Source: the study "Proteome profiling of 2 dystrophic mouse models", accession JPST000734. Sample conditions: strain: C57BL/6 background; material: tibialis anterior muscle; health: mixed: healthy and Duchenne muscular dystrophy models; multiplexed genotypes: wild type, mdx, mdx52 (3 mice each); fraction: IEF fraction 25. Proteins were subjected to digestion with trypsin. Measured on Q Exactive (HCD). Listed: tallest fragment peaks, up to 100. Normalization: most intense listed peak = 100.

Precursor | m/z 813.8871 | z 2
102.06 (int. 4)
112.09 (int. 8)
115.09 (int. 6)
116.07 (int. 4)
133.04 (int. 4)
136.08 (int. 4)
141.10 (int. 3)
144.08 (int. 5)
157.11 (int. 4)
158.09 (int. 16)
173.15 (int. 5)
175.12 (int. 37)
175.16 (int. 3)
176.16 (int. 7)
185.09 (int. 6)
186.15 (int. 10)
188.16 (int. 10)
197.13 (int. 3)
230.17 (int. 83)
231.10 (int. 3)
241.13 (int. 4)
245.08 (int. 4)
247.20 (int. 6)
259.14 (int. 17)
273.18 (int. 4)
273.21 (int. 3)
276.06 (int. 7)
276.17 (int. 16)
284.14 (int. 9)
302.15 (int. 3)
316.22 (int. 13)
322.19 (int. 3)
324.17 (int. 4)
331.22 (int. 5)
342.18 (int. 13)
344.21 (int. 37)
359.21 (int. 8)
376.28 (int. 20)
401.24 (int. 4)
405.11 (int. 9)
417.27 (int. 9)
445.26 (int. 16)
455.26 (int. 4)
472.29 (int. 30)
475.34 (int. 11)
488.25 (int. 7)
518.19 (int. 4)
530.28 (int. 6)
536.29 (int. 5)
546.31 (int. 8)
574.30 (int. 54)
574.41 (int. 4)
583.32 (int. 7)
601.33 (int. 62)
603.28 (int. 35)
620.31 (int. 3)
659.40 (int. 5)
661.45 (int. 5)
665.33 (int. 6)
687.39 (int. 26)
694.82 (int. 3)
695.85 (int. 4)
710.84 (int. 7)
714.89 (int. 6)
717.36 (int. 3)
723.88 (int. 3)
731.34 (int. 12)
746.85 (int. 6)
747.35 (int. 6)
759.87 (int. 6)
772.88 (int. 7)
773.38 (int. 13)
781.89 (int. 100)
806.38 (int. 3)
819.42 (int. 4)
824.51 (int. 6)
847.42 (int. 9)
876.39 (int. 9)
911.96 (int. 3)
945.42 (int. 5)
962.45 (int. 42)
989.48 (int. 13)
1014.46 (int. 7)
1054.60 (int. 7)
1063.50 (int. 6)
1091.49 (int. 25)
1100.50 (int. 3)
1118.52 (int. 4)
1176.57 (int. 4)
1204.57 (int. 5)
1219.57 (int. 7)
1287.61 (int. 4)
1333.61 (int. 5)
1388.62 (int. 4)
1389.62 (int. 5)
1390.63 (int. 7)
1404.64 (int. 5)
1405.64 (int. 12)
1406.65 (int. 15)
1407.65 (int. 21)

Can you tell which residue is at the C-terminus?
Arginine (R)

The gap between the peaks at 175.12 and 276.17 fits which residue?
Spacing 101.05 -> threonine (T), residue mass 101.05.

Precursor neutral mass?
Evaluating 2 × (m/z − 1.00728) gives 1625.760 Da.

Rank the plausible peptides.
[TMT6plex]-NTEIC[Carbamidomethyl]DELM[Oxidation]TR
Confidence in the match: 99%
Also possible: -

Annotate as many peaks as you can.
m/z 102.06: immonium E
m/z 112.09: immonium R-NH3
m/z 133.04: immonium C(cam)
m/z 157.11: y1-H2O
m/z 158.09: y1-NH3
m/z 175.12: y1
m/z 230.17: tag ion
m/z 259.14: y2-NH3
m/z 276.17: y2
m/z 316.22: a1
m/z 324.17: y5-H2O²⁺
m/z 344.21: b1
m/z 405.11: internal C[Carbamidomethyl]DE
m/z 417.27: a2
m/z 445.26: b2
m/z 472.29: y4-CH4SO
m/z 518.19: internal EIC[Carbamidomethyl]D
m/z 536.29: y4
m/z 546.31: a3
m/z 574.30: b3
m/z 601.33: y5-CH4SO
m/z 659.40: a4
m/z 665.33: y5
m/z 687.39: b4
m/z 781.89: prec-CH4SO²⁺
m/z 819.42: a5
m/z 847.42: b5
m/z 876.39: y7-CH4SO
m/z 945.42: b6-NH3
m/z 962.45: b6
m/z 989.48: y8-CH4SO
m/z 1063.50: a7
m/z 1091.49: b7
m/z 1118.52: y9-CH4SO
m/z 1204.57: b8
m/z 1219.57: y10-CH4SO
m/z 1287.61: b9-CH4SO
m/z 1333.61: b9-H2O

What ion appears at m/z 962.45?
At m/z 962.45: b6, corresponding to the first 6 residues (NTEICD), charge 1+.

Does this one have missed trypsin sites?
None.